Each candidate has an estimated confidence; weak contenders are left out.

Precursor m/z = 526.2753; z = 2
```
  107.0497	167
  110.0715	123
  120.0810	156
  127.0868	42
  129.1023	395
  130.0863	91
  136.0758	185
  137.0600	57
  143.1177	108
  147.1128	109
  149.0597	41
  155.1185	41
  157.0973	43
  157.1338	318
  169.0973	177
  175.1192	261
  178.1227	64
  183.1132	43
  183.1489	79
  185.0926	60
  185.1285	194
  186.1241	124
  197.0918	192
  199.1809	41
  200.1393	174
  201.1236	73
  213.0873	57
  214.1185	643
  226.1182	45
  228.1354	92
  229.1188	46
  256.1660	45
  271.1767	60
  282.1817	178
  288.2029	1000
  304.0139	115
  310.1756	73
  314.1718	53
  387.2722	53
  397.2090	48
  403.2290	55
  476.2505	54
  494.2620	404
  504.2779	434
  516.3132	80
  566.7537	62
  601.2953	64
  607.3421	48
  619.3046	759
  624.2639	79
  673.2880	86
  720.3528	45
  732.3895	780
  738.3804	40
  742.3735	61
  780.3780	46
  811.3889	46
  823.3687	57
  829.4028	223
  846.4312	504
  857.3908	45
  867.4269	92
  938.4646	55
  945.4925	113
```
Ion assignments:
494.2620	y4
129.1023	y1-H2O
157.1338	a2
185.1285	b2
136.0758	imm. Y
147.1128	y1
867.4269	y7
130.0863	y1-NH3
310.1756	y2
742.3735	b7
938.4646	y8
476.2505	y4-H2O
314.1718	b3
397.2090	y3
607.3421	y5
738.3804	y6
Best candidate: LAEMIPSYK (highly likely, 90%)
Error: -5.6 ppm; Intensity explained: 22%; Backbone bonds with an ion: 8 of 8; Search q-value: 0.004; Source protein: Probable malate:quinone oxidoreductase (mqo, A0AAI8QH39); Species: Helicobacter cinaedi; Observed mass: 1050.536 Da

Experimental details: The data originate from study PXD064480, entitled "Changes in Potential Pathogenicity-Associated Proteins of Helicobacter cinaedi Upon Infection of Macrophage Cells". Taxonomy: Helicobacter cinaedi CCUG 18818 = ATCC BAA-847. The sample: strain: ATCC BAA-847. The protease here was trypsin. The measurements were made on Q Exactive HF.